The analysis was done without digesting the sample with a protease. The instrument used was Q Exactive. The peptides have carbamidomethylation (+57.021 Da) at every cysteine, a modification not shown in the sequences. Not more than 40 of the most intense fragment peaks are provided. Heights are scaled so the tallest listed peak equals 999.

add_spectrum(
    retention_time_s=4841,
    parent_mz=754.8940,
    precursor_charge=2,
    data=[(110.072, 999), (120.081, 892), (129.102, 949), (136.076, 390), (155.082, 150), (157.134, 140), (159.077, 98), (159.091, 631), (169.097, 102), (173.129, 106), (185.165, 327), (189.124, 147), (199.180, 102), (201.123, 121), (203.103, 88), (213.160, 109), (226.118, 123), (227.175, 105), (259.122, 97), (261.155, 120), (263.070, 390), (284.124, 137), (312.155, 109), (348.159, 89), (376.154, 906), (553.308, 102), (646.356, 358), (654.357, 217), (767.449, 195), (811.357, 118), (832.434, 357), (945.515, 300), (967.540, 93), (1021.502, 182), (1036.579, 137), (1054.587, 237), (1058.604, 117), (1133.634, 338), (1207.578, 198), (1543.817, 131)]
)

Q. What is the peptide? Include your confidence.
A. {"M[Oxidation]DIPPPSGPLWILG": "99%"}

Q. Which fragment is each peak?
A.
imm. W	159.09
y2	189.12
b2	263.07
b3-CH4SO	312.16
a3	348.16
b3	376.15
b8	811.36
b10	1021.50
y10	1036.58
y11	1133.63
b11	1207.58

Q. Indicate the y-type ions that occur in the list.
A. y2, y10 and y11.

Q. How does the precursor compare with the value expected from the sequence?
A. From the calculated m/z, 754.8945, an error of -0.7 ppm follows.

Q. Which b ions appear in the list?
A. b2, b3, b8, b10 and b11.

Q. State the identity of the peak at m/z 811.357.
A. m/z 811.357 is assigned as b8, that is, the first 8 residues (MDIPPPSG), charge 1+.